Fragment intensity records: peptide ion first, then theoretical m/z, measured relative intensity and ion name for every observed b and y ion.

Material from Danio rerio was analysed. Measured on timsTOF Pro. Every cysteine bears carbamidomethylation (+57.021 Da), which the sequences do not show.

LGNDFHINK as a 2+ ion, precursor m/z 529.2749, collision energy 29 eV
- 684.31 (100.00) = b6
- 511.30 (47.73) = y4
- 374.24 (39.18) = y3
- 887.44 (35.67) = y7
- 658.37 (34.67) = y5
- 911.44 (32.67) = b8
- 773.39 (30.66) = y6
- 797.39 (24.62) = b7
- 285.16 (24.12) = b3
- 261.16 (22.61) = y2
- 400.18 (15.58) = b4
- 547.25 (14.07) = b5
- 944.46 (9.05) = y8

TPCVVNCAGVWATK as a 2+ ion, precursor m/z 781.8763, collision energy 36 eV
- 319.20 (100.00) = y3
- 505.28 (90.87) = y4
- 557.28 (52.29) = b5
- 359.14 (51.61) = b3
- 458.21 (50.34) = b4
- 248.16 (42.48) = y2
- 199.11 (41.82) = b2
- 1105.55 (31.37) = y10
- 732.40 (27.44) = y7
- 604.35 (20.26) = y5
- 1204.61 (18.96) = y11
- 671.32 (17.65) = b6
- 1416.64 (15.69) = b13
- 661.37 (15.03) = y6
- 831.35 (14.38) = b7
- 902.39 (14.38) = b8
- 892.43 (13.72) = y8
- 1006.48 (13.72) = y9
- 1364.64 (12.42) = y12
- 959.41 (11.77) = b9
- 1058.48 (6.54) = b10

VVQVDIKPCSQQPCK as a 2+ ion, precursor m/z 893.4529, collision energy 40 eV
- 327.20 (100.00) = b3
- 541.30 (86.77) = b5
- 426.27 (54.83) = b4
- 532.25 (47.58) = y4
- 1004.43 (42.77) = y8
- 1132.52 (42.77) = y9
- 654.38 (35.55) = b6
- 404.20 (34.94) = y3
- 782.48 (28.32) = b7
- 307.14 (26.51) = y2
- 660.31 (18.68) = y5
- 907.38 (16.26) = y7
- 879.53 (11.44) = b8
- 747.35 (6.63) = y6
- 1245.61 (6.02) = y10

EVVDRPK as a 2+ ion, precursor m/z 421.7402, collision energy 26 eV
- 614.36 (100.00) = y5
- 515.29 (81.25) = y4
- 696.37 (76.81) = b6
- 400.27 (65.19) = y3
- 229.12 (40.19) = b2
- 713.43 (24.11) = y6
- 599.31 (9.82) = b5

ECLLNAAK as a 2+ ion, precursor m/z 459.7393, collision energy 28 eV
- 516.31 (100.00) = y5
- 403.23 (84.72) = y4
- 629.40 (36.67) = y6
- 289.19 (32.79) = y3
- 403.16 (10.28) = b3
- 290.08 (10.00) = b2
- 772.37 (3.33) = b7
- 630.29 (2.78) = b5
- 701.33 (2.78) = b6
- 789.43 (2.78) = y7
- 516.25 (2.50) = b4